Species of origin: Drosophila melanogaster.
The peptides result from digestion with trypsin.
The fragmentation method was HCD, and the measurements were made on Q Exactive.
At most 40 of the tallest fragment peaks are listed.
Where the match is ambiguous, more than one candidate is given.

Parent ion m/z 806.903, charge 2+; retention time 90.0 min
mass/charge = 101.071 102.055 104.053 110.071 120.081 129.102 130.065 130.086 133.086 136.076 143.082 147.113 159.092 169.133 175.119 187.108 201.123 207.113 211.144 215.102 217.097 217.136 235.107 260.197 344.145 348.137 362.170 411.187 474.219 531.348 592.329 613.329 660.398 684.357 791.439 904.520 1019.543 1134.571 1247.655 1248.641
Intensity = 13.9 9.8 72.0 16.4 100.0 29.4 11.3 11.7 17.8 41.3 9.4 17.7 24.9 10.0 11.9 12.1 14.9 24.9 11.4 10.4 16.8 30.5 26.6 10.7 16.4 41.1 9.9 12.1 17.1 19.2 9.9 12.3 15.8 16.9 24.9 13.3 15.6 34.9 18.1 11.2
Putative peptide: FSMIDDIMEGTLLK
ID confidence: very high
Elemental formula: C71H117N15O23S2; Intensity explained: 61%; Bonds covered: 10 of 13; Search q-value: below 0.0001; Source protein: RE19263p (Dmel\CG11396, Q9VPB6)
Assignments:
- 147.113: y1+
- 260.197: y2+
- 531.348: y5+
- 660.398: y6+
- 791.439: y7+
- 904.520: y8+
- 1019.543: y9+
- 1134.571: y10+
- 1247.655: y11+
- 235.107: b2+
- 129.102: y1-H2O+
- 130.086: y1-NH3+
- 217.097: b2-H2O+
- 348.137: b3-H2O+
- 207.113: a2+
- 344.145: int IDD
- 102.055: imm E
- 104.053: imm M
- 120.081: imm F